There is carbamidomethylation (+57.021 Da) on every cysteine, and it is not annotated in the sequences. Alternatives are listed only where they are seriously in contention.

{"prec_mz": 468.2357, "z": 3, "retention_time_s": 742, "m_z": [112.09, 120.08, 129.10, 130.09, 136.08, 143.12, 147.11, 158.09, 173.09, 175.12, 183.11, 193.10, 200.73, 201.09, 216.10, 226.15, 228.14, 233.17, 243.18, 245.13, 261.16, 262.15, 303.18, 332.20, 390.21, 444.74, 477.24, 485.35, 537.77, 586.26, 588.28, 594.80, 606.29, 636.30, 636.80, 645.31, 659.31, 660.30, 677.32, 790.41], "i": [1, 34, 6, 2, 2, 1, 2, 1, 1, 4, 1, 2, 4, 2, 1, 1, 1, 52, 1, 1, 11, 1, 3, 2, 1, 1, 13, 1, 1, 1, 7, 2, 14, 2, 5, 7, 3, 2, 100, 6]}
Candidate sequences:
- LNTVREEEEQR - 99%
Molecular formula: C56H95N19O23
Theoretical neutral mass: 1401.6848 Da
Precursor error: +0.3 ppm
Explained intensity: 20%
Cleavages seen: 5 of 10
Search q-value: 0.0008
Protein: Eukaryotic translation initiation factor 3 subunit A (GEV33_013513, A0A8J6H747)
Residues: 1290-1300
Protein's organism: Tenebrio molitor
Order not shown by the fragments: V4-E9
Fragment assignments: y1 +R = 175.12, y2 +Q = 303.18, y8 2+ = 537.77, y9 2+ +T = 588.28, y10 2+ +N = 645.31, b2 +LN = 228.14, y1-NH3 = 158.09, y10-H2O 2+ = 636.30, y10-NH3 2+ = 636.80, b8-H2O 2+ = 477.24, b10-NH3 2+ = 606.29, imm(R-NH3) = 112.09

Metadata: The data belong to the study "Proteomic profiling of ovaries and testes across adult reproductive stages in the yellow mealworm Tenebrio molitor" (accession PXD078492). The sample was prepared from Tenebrio molitor. Sample conditions: material: ovary; time: 1 days post-eclosion. Enzyme used for proteolysis: trypsin. Fragmentation: HCD; instrument: Q Exactive HF.